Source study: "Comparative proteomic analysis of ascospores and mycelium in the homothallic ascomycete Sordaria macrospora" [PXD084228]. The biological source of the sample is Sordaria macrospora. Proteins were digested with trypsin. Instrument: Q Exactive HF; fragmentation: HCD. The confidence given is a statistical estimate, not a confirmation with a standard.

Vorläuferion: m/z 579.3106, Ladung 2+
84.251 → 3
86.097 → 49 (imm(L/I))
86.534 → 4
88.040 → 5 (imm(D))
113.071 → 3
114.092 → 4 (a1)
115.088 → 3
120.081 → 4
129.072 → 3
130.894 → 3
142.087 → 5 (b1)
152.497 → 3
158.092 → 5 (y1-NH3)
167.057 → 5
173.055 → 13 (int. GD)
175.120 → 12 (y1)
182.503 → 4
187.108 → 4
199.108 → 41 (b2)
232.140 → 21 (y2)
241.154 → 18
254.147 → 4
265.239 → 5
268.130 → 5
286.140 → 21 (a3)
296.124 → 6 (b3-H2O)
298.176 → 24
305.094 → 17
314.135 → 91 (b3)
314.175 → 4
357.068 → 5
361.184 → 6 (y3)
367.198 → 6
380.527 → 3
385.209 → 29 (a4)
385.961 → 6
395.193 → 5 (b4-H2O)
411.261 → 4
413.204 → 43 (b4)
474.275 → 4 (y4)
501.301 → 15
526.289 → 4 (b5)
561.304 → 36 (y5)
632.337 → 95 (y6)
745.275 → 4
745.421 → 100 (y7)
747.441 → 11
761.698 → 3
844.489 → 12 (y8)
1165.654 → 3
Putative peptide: [Formyl]-LGDVIASLEGR
Probability correct: 85%
Chemical formula: C49H84N14O18; Calculated monoisotopic mass: 1156.6088 Da; Mass error: -1.9 ppm; Share of listed intensity explained: 77%; Bond coverage: 10 of 10; Protein: Adenylate kinase (ADK1, A0A8S9A1C4); Protein's organism: Sordaria macrospora; Observed mass: 1156.607 Da; Residues the ladder does not order: none